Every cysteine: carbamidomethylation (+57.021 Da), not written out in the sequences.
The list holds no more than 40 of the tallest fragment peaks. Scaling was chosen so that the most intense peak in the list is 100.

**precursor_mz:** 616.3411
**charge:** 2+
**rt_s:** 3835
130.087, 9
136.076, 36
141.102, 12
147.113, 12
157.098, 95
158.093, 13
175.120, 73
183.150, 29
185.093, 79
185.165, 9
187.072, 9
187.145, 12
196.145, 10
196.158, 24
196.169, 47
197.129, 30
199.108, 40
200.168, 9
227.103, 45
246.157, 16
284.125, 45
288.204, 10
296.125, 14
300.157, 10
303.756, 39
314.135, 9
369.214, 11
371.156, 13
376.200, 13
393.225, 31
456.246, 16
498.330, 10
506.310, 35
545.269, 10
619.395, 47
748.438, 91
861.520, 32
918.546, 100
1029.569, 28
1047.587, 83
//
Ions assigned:
147.113 → y1
748.438 → y6
861.520 → y7
918.546 → y8
1047.587 → y9
185.093 → b2
314.135 → b3
371.156 → b4
130.087 → y1-NH3
1029.569 → y9-H2O
296.125 → b3-H2O
157.098 → a2
187.072 → int EG
300.157 → int EGL
Suggested sequence: PSEGLM(+15.99)NVLKK, 0.99
PTMs: oxidation on M6
Formula: C53H94N14O17S
Calculated monoisotopic mass: 1230.6642 Da
Precursor error: +2.8 ppm
Matched intensity: 46%
Termini: one end was not made by the enzyme
Order not fixed by the main ion series: P1-S2, M6-K10

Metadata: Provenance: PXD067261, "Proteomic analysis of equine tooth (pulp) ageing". Biological source: Equus caballus. Conditions of this sample: material: dental pulp of cheek tooth; extract: guanidine hydrochloride extract. Protease used: trypsin. The instrument was Q Exactive HF.